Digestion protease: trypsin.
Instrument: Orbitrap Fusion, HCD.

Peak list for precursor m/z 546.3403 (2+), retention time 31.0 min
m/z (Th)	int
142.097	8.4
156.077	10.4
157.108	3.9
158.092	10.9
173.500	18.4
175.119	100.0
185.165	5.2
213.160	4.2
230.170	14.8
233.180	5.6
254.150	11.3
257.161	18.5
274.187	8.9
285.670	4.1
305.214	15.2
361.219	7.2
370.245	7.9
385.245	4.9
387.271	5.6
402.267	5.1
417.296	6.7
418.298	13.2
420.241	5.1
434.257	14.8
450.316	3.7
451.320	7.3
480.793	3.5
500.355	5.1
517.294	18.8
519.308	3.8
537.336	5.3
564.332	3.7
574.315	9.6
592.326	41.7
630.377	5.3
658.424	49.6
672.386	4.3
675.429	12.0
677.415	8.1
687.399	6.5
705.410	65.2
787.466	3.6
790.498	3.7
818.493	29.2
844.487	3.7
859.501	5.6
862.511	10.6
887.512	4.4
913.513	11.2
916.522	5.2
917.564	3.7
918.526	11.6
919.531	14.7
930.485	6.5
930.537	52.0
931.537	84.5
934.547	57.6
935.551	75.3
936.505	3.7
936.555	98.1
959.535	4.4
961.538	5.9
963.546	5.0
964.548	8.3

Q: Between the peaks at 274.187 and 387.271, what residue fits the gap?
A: The separation is 113.084, consistent with leucine or isoleucine (L/I) at residue mass 113.084.

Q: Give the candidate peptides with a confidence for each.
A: [+304.2071]-EGTLIVR
Match confidence: probable
Not ruled out: [+304.2071]-EGTLLVR [unlikely]
I/L variants: identical fragment masses.

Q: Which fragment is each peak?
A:
y1-H2O+: 157.108
y1-NH3+: 158.092
y1+: 175.119
y2-NH3+: 257.161
y2+: 274.187
intact tag: 305.214
y3-NH3+: 370.245
int GTLI: 385.245
y3+: 387.271
b1+: 434.257
y4+: 500.355
precursor-H2O++: 537.336
a3+: 564.332
b3-H2O+: 574.315
b3+: 592.326
y6+: 658.424
a4+: 677.415
b4-H2O+: 687.399
b4+: 705.410
a5+: 790.498
b5+: 818.493
b6+: 917.564

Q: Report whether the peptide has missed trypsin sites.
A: No.

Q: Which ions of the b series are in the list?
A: b1, b3, b4, b5 and b6.

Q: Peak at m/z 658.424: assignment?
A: The ion y6+ gives the peak at m/z 658.424; it corresponds to the last 6 residues (GTLIVR), charge 1+.

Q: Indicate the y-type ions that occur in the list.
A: y1, y2, y3, y4 and y6.